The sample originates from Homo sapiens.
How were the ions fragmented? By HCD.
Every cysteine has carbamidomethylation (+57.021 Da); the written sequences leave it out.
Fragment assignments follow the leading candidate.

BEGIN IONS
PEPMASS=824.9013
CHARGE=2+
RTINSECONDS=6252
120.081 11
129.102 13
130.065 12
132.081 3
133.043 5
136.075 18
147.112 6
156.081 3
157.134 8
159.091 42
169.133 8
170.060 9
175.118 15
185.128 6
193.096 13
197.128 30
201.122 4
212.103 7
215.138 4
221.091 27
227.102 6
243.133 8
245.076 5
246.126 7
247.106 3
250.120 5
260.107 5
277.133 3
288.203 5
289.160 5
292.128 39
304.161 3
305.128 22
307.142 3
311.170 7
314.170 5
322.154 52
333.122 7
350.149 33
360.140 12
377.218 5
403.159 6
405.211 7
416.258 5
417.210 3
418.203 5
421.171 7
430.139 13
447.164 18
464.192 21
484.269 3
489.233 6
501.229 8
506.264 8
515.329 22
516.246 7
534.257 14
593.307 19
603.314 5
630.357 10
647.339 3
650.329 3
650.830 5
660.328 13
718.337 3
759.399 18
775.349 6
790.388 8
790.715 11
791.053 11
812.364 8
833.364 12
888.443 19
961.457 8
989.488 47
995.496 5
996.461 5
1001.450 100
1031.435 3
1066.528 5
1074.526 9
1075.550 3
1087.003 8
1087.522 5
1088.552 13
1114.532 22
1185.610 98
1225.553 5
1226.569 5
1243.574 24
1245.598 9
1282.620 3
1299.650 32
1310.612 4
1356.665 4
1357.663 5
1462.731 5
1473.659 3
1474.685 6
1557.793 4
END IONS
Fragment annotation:
| m/z | ion |
|---|---|
| 1185.610 | y10 |
| 322.154 | a2 |
| 989.488 | y8 |
| 159.091 | imm. W |
| 350.149 | b2 |
| 1299.650 | y11 |
| 197.128 | internal PV |
| 515.329 | y4 |
| 464.192 | b3 |
| 593.307 | y10++ |
| 888.443 | y7 |
| 759.399 | y6 |
| 136.075 | imm. Y |
| 447.164 | b3-NH3 |
| 175.118 | y1 |
| 1088.552 | y9 |
| 360.140 | internal TEE |
| 630.357 | y5 |
| 169.133 | internal PV-CO |
| 212.103 | internal NP |
| 311.170 | internal NPV |
| 1474.685 | b12 |
| 416.258 | y3 |
| 245.076 | internal ED |
| 288.203 | y2 |
| 201.122 | internal VT |
| 650.329 | y11++ |
| 1282.620 | y11-NH3 |
Call: WYNPVTEEDVQLR (confident, 99%)
Mass error: -0.8 ppm | Intensity explained: 46% | Bonds covered: 11 of 12 | Protein match: Condensin complex subunit 3 (NCAPG, Q9BPX3) | Residues: 737-749 | Order not fixed by the main ion series: W1-Y2